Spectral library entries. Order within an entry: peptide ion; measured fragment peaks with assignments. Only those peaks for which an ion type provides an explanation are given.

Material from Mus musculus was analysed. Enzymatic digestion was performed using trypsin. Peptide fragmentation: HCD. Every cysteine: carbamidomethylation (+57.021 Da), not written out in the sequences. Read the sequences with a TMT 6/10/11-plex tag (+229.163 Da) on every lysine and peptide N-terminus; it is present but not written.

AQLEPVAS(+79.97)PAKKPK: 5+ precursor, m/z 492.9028
(429.268,100%) <b(2)+>; (452.651,50%) <y(6)+++>;
(102.056,46%) <imm. E>; (542.352,42%) <b(3)+>;
(169.134,40%) <int(PV-CO)>; (230.171,31%) <cleaved tag>;
(473.329,19%) <y(2)+>; (748.501,18%) <y(8)-H3PO4++>;
(301.208,17%) <b(1)+>; (514.357,16%) <a(3)+>;
(401.272,15%) <a(2)+>; (197.129,14%) <int(PV)>;
(671.396,14%) <b(4)+>; (678.472,7%) <y(6)++>;
(376.278,5%) <y(1)+>; (273.213,4%) <a(1)+>
Confidence in the match: 0.99

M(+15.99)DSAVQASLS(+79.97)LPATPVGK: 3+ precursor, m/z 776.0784
(629.420,100%) <y(4)+>; (433.298,64%) <y(2)+>;
(650.303,45%) <b(4)+>; (749.372,39%) <b(5)+>;
(169.098,39%) <int(PA)>; (270.145,36%) <int(PAT)>;
(898.559,31%) <y(7)+>; (230.171,27%) <cleaved tag>;
(315.214,20%) <y(4)++>; (101.072,19%) <imm. Q>;
(532.367,18%) <y(3)+>; (141.103,18%) <int(PA-CO)>;
(730.466,17%) <y(5)+>; (877.430,16%) <b(6)+>;
(813.431,16%) <b(6)-CH4SO+>; (685.373,16%) <b(5)-CH4SO+>;
(169.134,15%) <int(PV-CO)>; (376.276,15%) <y(1)+>;
(586.305,13%) <b(4)-CH4SO+>; (948.467,11%) <b(7)+>;
(884.469,10%) <b(7)-CH4SO+>; (1218.609,8%) <b(10)-H3PO4+ M+1>;
(971.502,8%) <b(8)-CH4SO+>; (801.506,7%) <y(6)+>;
(252.135,7%) <int(PAT-H2O)>; (1035.497,7%) <b(8)+>;
(1217.608,7%) <b(10)-H3PO4+>; (428.235,6%) <b(2)-CH4SO+>;
(492.233,6%) <b(2)+>; (228.135,5%) <int(VQ)>;
(197.129,5%) <int(PV)>; (365.738,5%) <y(5)++>;
(1017.493,5%) <b(8)-H2O+>; (356.732,5%) <y(5)-H2O++>;
(173.092,4%) <int(AT)>; (159.077,4%) <int(SA)>;
(579.266,4%) <b(3)+>; (199.108,4%) <int(TP)>;
(171.113,4%) <int(AV)>; (880.542,4%) <y(7)-H2O+>;
(721.374,4%) <a(5)+>; (200.103,4%) <int(QA)>;
(622.307,3%) <a(4)+>; (155.082,3%) <int(AT-H2O)>;
(172.108,3%) <int(QA-CO)>; (181.098,3%) <int(TP-H2O)>;
(440.778,3%) <y(7)-H2O++>; (849.433,2%) <a(6)+>;
(449.782,2%) <y(7)++>; (611.409,2%) <y(4)-H2O+>;
(392.250,2%) <y(6)-H2O++>; (1330.679,2%) <b(11)-H3PO4+>;
(515.267,2%) <b(3)-CH4SO+>; (254.150,2%) <int(PVG)>
Confidence in the match: 0.90
Close rivals: M(+15.99)DSAVQAS(+79.97)LSLPATPVGK, probability 0.05